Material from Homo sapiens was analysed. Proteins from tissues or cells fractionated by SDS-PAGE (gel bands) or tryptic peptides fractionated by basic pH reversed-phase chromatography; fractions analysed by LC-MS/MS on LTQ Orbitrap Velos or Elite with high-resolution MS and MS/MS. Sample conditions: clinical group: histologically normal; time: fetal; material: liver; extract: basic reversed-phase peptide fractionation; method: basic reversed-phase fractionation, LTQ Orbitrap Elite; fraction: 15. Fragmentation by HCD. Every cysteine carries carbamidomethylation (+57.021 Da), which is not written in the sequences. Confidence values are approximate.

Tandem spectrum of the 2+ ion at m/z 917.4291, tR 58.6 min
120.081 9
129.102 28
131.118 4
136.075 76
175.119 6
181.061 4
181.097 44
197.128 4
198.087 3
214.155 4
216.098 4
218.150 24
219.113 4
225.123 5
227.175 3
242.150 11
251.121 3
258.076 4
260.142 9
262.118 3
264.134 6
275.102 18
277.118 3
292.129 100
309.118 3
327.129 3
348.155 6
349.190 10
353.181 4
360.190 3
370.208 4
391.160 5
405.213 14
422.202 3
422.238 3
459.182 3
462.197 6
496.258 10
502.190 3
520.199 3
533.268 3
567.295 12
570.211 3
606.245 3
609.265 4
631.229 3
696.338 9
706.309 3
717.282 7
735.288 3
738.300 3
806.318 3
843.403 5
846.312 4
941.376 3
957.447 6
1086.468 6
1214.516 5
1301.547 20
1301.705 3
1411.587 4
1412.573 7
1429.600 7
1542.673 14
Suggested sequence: YQLQSQENFEAFMKA 99%
Molecular formula: C82H120N20O26S | Matched intensity: 62% | Organism: Homo sapiens | Precursor neutral mass: 1832.844 Da | Residues whose order the peaks leave open: Y1-Q2, S5-E7, K14-A15
Assigned peaks: y2 at 218.150 | y3 at 349.190 | y4 at 496.258 | y5 at 567.295 | y6 at 696.338 | y7 at 843.403 | y7^2+ at 422.202 | y8 at 957.447 | b2 at 292.129 | b3 at 405.213 | b4 at 533.268 | b2-NH3 at 275.102 | a2 at 264.134 | internal-QS-H2O at 198.087 | internal-QL-CO at 214.155 | internal-QS at 216.098 | internal-AF at 219.113 | internal-QL at 242.150 | internal-MK at 260.142 | internal-NF at 262.118 | internal-FE at 277.118 | internal-FEA at 348.155 | internal-QLQ at 370.208 | internal-ENF at 391.160 | internal-SQEN at 459.182 | internal-NFEA at 462.197 | internal-ENFE at 520.199 | Imm-F at 120.081 | Imm-Y at 136.075